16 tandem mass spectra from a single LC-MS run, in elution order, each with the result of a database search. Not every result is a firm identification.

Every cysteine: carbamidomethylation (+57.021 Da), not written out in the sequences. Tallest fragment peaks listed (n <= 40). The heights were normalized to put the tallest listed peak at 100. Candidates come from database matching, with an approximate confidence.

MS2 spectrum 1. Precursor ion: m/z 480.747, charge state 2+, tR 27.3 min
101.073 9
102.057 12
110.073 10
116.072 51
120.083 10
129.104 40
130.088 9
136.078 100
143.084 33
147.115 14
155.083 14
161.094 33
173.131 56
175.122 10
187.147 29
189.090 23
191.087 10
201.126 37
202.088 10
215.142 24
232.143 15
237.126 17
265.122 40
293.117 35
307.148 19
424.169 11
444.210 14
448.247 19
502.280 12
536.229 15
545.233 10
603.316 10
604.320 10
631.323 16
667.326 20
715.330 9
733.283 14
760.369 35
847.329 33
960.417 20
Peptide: SLEENGVGR
Match probability: 0.99
Formula: C38H65N13O16
Precursor neutral mass: 959.479 Da
Ion assignments:
* 102.057 = E immonium
* 173.131 = a2
* 175.122 = y1
* 201.126 = b2
* 232.143 = y2
* 502.280 = y5
* 631.323 = y6
* 760.369 = y7

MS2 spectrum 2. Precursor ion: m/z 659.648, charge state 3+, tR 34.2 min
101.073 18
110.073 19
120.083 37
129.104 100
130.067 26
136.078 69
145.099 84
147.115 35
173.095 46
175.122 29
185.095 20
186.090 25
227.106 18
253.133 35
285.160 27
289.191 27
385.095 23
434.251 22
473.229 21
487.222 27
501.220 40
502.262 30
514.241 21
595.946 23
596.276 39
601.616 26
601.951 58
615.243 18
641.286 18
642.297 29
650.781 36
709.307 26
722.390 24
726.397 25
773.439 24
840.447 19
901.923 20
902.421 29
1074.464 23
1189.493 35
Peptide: TAPSCGVFEADNGSGHVAAK isolated at M+2
Match probability: 0.90
Formula: C82H127N25O30S
Protein's organism: Carnobacterium maltaromaticum
Precursor neutral mass: 1975.922 Da (M+2 peak)
Ion assignments:
* 110.073 = H immonium
* 120.083 = F immonium
* 129.104 = y1-H2O
* 145.099 = y3^2+
* 147.115 = y1
* 173.095 = b2
* 289.191 = y3
* 501.220 = internal PSCGV
* 601.616 = y18^3+
* 601.951 = y18^3+ M+1
* 726.397 = y8
* 840.447 = y9
* 901.923 = y18^2+
* 902.421 = y18^2+ M+1

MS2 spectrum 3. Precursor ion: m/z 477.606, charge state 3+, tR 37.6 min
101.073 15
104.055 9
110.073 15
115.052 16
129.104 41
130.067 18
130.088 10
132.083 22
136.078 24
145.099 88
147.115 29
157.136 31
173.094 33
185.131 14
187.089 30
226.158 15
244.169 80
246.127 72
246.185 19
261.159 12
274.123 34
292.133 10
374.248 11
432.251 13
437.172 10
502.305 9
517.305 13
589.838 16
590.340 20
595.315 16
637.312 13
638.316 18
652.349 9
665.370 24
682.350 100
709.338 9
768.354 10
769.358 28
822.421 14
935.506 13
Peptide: HKADLSLYQLNK isolated at M+1
Match probability: 0.90
Formula: C64H104N18O19
Protein's organism: Carnobacterium maltaromaticum
Precursor neutral mass: 1429.796 Da (M+1 peak)
Ion assignments:
* 101.073 = Q immonium
* 110.073 = H immonium
* 129.104 = y1-H2O
* 130.088 = y1-NH3
* 136.078 = Y immonium
* 147.115 = y1
* 261.159 = y2
* 374.248 = y3
* 502.305 = y4
* 652.349 = b6
* 665.370 = y5

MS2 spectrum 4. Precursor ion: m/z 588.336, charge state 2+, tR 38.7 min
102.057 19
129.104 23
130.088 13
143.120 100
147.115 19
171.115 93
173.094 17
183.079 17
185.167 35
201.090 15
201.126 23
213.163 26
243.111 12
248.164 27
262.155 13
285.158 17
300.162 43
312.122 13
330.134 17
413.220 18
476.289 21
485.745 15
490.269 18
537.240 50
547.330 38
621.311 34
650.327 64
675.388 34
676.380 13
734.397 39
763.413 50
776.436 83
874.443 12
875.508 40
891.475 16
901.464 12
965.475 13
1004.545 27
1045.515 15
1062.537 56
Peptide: GIEVTQATISR isolated at M+1
Match probability: 0.99
Formula: C49H87N15O18
Protein's organism: Carnobacterium maltaromaticum
Precursor neutral mass: 1174.657 Da (M+1 peak)
Ion assignments:
* 102.057 = E immonium
* 143.120 = a2
* 171.115 = b2
* 262.155 = y2
* 300.162 = b3
* 476.289 = y4
* 547.330 = y5
* 675.388 = y6
* 776.436 = y7
* 875.508 = y8
* 1004.545 = y9

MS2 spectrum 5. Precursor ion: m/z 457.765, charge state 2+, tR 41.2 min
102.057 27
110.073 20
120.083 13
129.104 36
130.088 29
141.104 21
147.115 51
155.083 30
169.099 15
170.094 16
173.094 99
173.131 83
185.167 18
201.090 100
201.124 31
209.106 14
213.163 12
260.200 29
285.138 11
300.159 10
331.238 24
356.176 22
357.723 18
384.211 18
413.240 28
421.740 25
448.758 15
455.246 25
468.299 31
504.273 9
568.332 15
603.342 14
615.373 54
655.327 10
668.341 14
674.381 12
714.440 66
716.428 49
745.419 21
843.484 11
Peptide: AEVFHALK
Match probability: 0.99
Formula: C43H67N11O11
Protein's organism: Carnobacterium maltaromaticum
Precursor neutral mass: 913.515 Da
Cleavage: one end was not made by the enzyme
Ion assignments:
* 102.057 = E immonium
* 110.073 = H immonium
* 120.083 = F immonium
* 129.104 = y1-H2O
* 130.088 = y1-NH3
* 147.115 = y1
* 173.094 = a2
* 201.090 = b2
* 209.106 = internal HA
* 260.200 = y2
* 285.138 = internal FH
* 300.159 = b3
* 331.238 = y3
* 356.176 = internal FHA
* 357.723 = y6^2+
* 384.211 = internal VFH
* 413.240 = y7-H2O^2+
* 448.758 = precursor-H2O^2+
* 455.246 = internal VFHA
* 468.299 = y4
* 615.373 = y5
* 655.327 = b6
* 714.440 = y6
* 843.484 = y7

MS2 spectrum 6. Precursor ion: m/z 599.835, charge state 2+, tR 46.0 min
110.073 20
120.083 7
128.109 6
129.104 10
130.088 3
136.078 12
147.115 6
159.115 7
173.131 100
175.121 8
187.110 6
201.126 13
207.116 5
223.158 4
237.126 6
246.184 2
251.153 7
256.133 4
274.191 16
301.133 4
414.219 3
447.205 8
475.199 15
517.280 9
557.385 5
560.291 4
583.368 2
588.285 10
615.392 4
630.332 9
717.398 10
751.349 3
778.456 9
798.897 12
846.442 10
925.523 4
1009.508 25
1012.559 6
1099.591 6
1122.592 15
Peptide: VSSFYQQIVK
Match probability: 0.99
Formula: C56H87N13O16
Precursor neutral mass: 1197.655 Da
Cleavage: one end was not made by the enzyme
Ion assignments:
* 120.083 = F immonium
* 129.104 = y1-H2O
* 130.088 = y1-NH3
* 136.078 = Y immonium
* 147.115 = y1
* 159.115 = a2
* 187.110 = b2
* 246.184 = y2
* 256.133 = b3-H2O
* 615.392 = y5
* 778.456 = y6
* 925.523 = y7
* 1012.559 = y8
* 1099.591 = y9

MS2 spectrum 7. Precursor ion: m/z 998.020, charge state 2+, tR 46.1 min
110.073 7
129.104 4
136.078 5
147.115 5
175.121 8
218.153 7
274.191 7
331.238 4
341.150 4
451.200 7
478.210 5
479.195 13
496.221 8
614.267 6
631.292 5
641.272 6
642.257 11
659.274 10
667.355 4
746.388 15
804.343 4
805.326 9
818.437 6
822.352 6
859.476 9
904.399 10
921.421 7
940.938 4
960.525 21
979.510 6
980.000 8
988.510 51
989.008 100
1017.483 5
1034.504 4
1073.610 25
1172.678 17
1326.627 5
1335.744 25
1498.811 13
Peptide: QTEHYYVLTLSQQEVR isolated at M+1
Match probability: 0.99
Formula: C88H136N24O29
Protein's organism: Carnobacterium maltaromaticum
Precursor neutral mass: 1994.025 Da (M+1 peak)
Ion assignments:
* 110.073 = H immonium
* 136.078 = Y immonium
* 175.121 = y1
* 274.191 = y2
* 341.150 = b3-H2O
* 478.210 = b4-H2O
* 479.195 = b4-NH3
* 496.221 = b4
* 641.272 = b5-H2O
* 642.257 = b5-NH3
* 746.388 = y6
* 804.343 = b6-H2O
* 805.326 = b6-NH3
* 818.437 = y13^2+
* 822.352 = b6
* 859.476 = y7
* 904.399 = b7-NH3
* 921.421 = b7
* 960.525 = y8
* 988.510 = precursor-H2O^2+
* 989.008 = precursor-NH3^2+
* 1017.483 = b8-NH3
* 1034.504 = b8
* 1073.610 = y9
* 1172.678 = y10
* 1335.744 = y11
* 1498.811 = y12

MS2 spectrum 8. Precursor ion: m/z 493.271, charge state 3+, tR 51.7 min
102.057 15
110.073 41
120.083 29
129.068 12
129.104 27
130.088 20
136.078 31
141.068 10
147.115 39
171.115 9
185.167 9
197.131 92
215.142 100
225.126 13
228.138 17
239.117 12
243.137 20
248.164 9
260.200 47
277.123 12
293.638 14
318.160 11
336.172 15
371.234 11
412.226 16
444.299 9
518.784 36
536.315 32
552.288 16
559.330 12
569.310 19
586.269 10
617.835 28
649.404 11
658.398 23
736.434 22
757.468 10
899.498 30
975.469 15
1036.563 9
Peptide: ELPTHYSLFEIK isolated at M+1
Match probability: 0.99
Formula: C70H105N15O20
Protein's organism: Carnobacterium maltaromaticum
Precursor neutral mass: 1476.791 Da (M+1 peak)
Ion assignments:
* 102.057 = a1
* 110.073 = H immonium
* 120.083 = F immonium
* 129.104 = y1-H2O
* 130.088 = y1-NH3
* 136.078 = Y immonium
* 147.115 = y1
* 215.142 = a2
* 225.126 = b2-H2O
* 239.117 = internal TH
* 243.137 = b2
* 260.200 = y2
* 277.123 = internal FE
* 318.160 = internal PTH-H2O
* 336.172 = internal PTH
* 371.234 = y3-H2O
* 412.226 = y10^3+
* 518.784 = y8^2+
* 536.315 = y4
* 569.310 = y9^2+
* 586.269 = internal PTHYS
* 617.835 = y10^2+
* 649.404 = y5
* 736.434 = y6
* 899.498 = y7
* 1036.563 = y8

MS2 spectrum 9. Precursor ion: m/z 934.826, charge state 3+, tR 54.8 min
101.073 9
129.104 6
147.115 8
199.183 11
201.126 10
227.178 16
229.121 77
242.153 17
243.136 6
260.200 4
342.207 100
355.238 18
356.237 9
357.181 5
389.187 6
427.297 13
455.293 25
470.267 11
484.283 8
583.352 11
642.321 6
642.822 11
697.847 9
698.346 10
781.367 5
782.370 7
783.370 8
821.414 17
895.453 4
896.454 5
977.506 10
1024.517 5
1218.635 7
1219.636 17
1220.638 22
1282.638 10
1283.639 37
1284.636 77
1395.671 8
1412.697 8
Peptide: VNIKPATDANSQTLEEIGVPISDFDK isolated at M+1
Match probability: 0.55
Precursor neutral mass: 2801.456 Da (M+1 peak)
Ion assignments:
* 101.073 = Q immonium
* 129.104 = y1-H2O
* 147.115 = y1
* 821.414 = y7
* 977.506 = y9
* 1219.636 = y11
* 1220.638 = y11 M+1

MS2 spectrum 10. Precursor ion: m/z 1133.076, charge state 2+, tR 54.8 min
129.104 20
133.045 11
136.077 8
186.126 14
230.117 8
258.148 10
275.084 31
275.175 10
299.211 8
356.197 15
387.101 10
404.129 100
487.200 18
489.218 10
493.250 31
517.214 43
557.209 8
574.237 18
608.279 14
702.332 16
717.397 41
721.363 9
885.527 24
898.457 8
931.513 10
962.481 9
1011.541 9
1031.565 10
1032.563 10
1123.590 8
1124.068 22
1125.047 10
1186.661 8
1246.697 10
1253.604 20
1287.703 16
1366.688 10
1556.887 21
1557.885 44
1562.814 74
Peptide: CNELGKPVITATQMLDSMQK isolated at M+1
Match probability: 0.99
Formula: C94H162N26O32S3
Protein's organism: Carnobacterium maltaromaticum
Precursor neutral mass: 2264.137 Da (M+1 peak)
Ion assignments:
* 129.104 = y1-H2O
* 133.045 = a1
* 186.126 = internal GK
* 230.117 = internal TQ
* 258.148 = y2-NH3
* 275.084 = b2
* 275.175 = y2
* 299.211 = internal LGK
* 387.101 = b3-NH3
* 404.129 = b3
* 489.218 = a4
* 493.250 = y4
* 517.214 = b4
* 557.209 = b5-NH3
* 574.237 = b5
* 608.279 = y5
* 702.332 = b6
* 721.363 = y6
* 898.457 = b8
* 1011.541 = b9
* 1124.068 = precursor-NH3^2+
* 1253.604 = y11
* 1366.688 = y12
* 1562.814 = y14

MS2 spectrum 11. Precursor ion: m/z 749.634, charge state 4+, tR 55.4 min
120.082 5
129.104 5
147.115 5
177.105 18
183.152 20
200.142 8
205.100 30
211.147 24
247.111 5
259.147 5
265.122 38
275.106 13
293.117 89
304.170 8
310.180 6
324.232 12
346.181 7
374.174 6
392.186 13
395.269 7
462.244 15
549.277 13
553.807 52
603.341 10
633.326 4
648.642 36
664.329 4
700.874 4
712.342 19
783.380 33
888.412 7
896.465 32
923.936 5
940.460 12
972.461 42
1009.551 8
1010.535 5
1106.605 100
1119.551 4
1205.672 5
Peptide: no peptide assigned
Precursor neutral mass: 2994.507 Da

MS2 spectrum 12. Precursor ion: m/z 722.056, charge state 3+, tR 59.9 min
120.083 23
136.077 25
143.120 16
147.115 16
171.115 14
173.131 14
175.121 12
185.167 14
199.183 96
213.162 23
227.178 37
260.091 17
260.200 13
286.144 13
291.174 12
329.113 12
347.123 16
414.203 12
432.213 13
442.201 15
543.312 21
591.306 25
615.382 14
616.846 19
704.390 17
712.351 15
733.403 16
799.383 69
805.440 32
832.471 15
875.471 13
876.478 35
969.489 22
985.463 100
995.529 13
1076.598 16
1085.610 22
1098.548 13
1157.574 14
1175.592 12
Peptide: LIYN[+0.9840]GHEFISIATISDEIK
Match probability: 0.80
Other contenders: LIYN[+0.9840]GHEFISIATLSDEIK 0.15
Precursor neutral mass: 2163.146 Da
Ion assignments, taking the likeliest candidate:
* 120.083 = F immonium
* 136.077 = Y immonium
* 147.115 = y1
* 199.183 = a2
* 227.178 = b2
* 260.200 = y2
* 591.306 = y5
* 704.390 = y6
* 733.403 = y13^2+
* 805.440 = y7
* 876.478 = y8
* 969.489 = y17^2+
* 1076.598 = y10
* 1157.574 = b10-H2O
* 1175.592 = b10

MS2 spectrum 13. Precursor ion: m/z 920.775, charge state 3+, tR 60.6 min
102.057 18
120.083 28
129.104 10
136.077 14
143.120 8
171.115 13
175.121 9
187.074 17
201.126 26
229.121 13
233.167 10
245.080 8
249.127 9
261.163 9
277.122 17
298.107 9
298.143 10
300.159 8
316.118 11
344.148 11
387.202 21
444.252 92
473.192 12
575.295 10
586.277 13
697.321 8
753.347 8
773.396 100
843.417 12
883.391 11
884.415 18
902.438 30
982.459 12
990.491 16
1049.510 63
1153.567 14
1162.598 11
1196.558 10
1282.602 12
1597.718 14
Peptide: DLDELKEFYEEGEIFEPTMPAEK isolated at M+1
Match probability: 0.99
Formula: C124H183N25O44S
Protein's organism: Carnobacterium maltaromaticum
Precursor neutral mass: 2759.303 Da (M+1 peak)
Ion assignments:
* 102.057 = E immonium
* 120.083 = F immonium
* 129.104 = y1-H2O
* 136.077 = Y immonium
* 187.074 = internal EG
* 201.126 = a2
* 229.121 = b2
* 233.167 = internal IF-CO
* 245.080 = internal DE
* 249.127 = internal EF-CO
* 261.163 = internal IF
* 277.122 = internal EF
* 298.107 = internal EEG-H2O
* 298.143 = internal PAE
* 300.159 = internal GEI
* 316.118 = internal EEG
* 344.148 = b3
* 387.202 = y7^2+
* 444.252 = y4
* 473.192 = b4
* 575.295 = y5
* 586.277 = b5
* 697.321 = b11-H2O^2+
* 773.396 = y7
* 843.417 = b7
* 902.438 = y8
* 990.491 = b8
* 1049.510 = y9
* 1162.598 = y10
* 1282.602 = b10
* 1597.718 = b13

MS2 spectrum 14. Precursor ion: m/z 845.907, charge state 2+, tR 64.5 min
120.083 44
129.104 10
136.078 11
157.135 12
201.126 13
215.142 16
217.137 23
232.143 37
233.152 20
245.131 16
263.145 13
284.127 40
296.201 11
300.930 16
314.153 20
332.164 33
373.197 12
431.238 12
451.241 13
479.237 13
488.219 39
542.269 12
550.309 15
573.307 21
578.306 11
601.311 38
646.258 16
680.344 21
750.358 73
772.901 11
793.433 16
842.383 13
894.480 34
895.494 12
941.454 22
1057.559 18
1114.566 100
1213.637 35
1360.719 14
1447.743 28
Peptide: MDVDANPVVPADFGIM
Match probability: 0.85
Formula: C74H115N17O24S2
Protein's organism: Carnobacterium maltaromaticum
Precursor neutral mass: 1689.799 Da
Cleavage: one end was not made by the enzyme
Ion assignments:
* 120.083 = F immonium
* 263.145 = y2
* 646.258 = b6
* 750.358 = y7
* 842.383 = b8
* 941.454 = b9

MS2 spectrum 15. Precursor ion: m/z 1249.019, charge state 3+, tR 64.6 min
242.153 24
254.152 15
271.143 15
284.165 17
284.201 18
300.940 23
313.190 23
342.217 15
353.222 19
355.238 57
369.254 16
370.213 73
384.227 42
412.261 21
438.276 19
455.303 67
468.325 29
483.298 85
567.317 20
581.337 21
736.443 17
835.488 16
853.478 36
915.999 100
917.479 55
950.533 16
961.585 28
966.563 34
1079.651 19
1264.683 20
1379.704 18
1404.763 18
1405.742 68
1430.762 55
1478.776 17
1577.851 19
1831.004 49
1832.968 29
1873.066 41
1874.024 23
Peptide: unidentified
Precursor neutral mass: 3744.035 Da

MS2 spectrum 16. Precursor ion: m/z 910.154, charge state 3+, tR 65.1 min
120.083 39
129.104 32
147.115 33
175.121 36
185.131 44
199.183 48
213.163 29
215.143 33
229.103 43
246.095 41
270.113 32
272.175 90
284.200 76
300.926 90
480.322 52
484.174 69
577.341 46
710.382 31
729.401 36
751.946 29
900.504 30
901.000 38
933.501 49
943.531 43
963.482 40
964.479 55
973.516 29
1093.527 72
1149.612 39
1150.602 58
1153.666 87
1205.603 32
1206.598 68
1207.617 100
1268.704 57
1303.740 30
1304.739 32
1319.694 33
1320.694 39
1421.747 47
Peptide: NMVGTFSQPDGVLIDPLTLNTLEPR isolated at M+1
Match probability: 0.90
Formula: C120H195N31O39S
Protein's organism: Carnobacterium maltaromaticum
Precursor neutral mass: 2727.440 Da (M+1 peak)
Ion assignments:
* 120.083 = F immonium
* 175.121 = y1
* 246.095 = b2
* 270.113 = internal PDG
* 272.175 = y2
* 577.341 = y10^2+
* 729.401 = y6
* 943.531 = y8
* 1153.666 = y10
* 1268.704 = y11

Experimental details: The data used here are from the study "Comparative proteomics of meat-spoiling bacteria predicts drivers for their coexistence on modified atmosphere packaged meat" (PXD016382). Sample conditions: material: bacterial cells; medium: meat simulation medium; time: exponential growth phase. Peptides were generated by digestion with trypsin. The peptide ions were fragmented by HCD; the mass spectrometer was Q Exactive HF-X.